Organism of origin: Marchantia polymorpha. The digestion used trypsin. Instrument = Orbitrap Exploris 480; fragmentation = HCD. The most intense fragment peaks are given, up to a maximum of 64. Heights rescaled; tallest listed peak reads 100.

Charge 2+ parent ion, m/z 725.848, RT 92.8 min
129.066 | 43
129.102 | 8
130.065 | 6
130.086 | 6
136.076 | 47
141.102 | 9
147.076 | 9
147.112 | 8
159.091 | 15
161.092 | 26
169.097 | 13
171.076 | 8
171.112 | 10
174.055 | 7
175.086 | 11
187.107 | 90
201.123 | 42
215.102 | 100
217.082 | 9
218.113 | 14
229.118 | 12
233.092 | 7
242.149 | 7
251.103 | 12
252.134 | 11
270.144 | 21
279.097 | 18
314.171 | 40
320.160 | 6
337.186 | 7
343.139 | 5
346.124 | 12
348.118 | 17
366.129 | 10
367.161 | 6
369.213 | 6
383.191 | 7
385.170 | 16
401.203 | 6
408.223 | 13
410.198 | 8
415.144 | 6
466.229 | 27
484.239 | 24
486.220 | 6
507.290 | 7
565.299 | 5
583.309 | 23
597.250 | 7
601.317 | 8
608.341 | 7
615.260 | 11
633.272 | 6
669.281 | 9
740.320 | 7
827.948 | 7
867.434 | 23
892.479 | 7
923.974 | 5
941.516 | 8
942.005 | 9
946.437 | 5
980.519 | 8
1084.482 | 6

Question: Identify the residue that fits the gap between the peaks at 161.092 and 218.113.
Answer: Observed 57.021, residue mass 57.021, matched to glycine (G).

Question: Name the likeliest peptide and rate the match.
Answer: DVVSTVSEESSLGAA
Reliability: very high, 99%

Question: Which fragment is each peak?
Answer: 215.102 -> b2; 187.107 -> a2; 314.171 -> b3; 161.092 -> y2; 484.239 -> b5-H2O; 583.309 -> b6-H2O; 218.113 -> y3; 346.124 -> internal SEE; 601.317 -> b6; 242.149 -> internal LGA; 383.191 -> b4-H2O; 401.203 -> b4; 946.437 -> b9

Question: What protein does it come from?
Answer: Uncharacterized protein (AXG93_1440s1200, A0A176W1X5), residues 464 to 478; number of other genes with the same peptide: 1.

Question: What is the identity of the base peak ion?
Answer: m/z 215.102: b2, the first 2 residues (DV), charge 1+.

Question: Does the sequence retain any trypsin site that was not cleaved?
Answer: None were missed.

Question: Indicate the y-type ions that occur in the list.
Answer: y2 and y3.